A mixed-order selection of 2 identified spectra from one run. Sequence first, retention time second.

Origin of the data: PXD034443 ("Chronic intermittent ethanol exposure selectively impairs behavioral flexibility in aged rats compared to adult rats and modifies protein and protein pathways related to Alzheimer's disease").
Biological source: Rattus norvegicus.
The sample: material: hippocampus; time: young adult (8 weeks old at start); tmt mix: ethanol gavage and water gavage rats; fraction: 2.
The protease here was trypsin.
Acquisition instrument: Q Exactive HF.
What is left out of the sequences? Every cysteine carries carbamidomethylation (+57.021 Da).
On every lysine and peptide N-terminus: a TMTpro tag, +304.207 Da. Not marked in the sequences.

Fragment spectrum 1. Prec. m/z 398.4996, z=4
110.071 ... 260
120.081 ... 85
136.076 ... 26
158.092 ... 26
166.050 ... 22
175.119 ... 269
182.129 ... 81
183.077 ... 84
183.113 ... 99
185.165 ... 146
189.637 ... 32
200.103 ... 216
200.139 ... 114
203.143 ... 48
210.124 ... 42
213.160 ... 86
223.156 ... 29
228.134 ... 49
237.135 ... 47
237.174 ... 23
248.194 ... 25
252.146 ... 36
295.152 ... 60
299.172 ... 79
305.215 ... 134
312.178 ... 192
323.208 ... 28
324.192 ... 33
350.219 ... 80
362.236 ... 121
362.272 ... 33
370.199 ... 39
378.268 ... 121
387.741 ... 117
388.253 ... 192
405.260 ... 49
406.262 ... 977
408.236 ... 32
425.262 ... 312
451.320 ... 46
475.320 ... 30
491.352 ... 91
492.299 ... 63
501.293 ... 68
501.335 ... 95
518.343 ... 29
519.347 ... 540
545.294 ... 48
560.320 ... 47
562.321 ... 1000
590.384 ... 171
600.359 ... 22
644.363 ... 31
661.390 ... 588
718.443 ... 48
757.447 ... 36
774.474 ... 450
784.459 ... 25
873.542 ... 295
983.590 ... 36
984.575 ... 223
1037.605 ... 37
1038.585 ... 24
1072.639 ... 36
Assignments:
ion	m/z
y1	175.119
y2	312.178
y3	425.262
y4	562.321
y5	661.390
y6	774.474
y6(2+)	387.741
y7	873.542
y9	1072.639
b1	406.262
b2	519.347
b3	590.384
b4	718.443
y1-NH3	158.092
y2-NH3	295.152
y3-NH3	408.236
y4-NH3	545.294
y5-NH3	644.363
y6-NH3	757.447
y8-NH3	984.575
b2-H2O	501.335
a1	378.268
a2	491.352
internal VL-CO	185.165
internal AQ	200.103
internal QV-CO	200.139
internal VL	213.160
internal QV	228.134
internal VH	237.135
internal AQV	299.172
internal LVH	350.219
imm(H)	110.071
tag ion	305.215
Suggested sequence: TIAQVLVHLHR (prob. 99%)
Elution time: 69.0 minutes

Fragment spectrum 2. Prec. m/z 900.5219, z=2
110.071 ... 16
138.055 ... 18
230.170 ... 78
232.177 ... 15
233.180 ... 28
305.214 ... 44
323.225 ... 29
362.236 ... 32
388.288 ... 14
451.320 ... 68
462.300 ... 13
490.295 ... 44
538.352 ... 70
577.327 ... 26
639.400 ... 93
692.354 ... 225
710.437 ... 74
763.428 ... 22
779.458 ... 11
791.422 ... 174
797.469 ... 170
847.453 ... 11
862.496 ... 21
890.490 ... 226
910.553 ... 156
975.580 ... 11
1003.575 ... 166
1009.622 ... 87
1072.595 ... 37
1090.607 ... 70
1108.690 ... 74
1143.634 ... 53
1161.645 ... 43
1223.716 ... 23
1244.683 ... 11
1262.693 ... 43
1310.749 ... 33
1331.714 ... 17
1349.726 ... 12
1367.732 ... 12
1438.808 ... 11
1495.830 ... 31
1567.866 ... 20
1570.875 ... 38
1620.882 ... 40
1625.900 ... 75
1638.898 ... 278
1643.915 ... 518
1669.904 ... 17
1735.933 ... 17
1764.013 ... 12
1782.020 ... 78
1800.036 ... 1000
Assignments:
ion	m/z
y1	451.320
y2	538.352
y3	639.400
y4	710.437
y5	797.469
y6	910.553
y7	1009.622
y8	1108.690
y9	1223.716
y10	1310.749
y11	1438.808
b1	362.236
b2	490.295
b3	577.327
b4	692.354
b5	791.422
b6	890.490
b7	1003.575
b8	1090.607
b9	1161.645
b10	1262.693
b11	1349.726
y5-H2O	779.458
b8-H2O	1072.595
b9-H2O	1143.634
b10-H2O	1244.683
b11-H2O	1331.714
a2	462.300
a5	763.428
a6	862.496
a7	975.580
p	1800.036
tag ion	305.214
Suggested sequence: GQSDVVLSATSK (prob. 99%)
Elution time: 61.7 minutes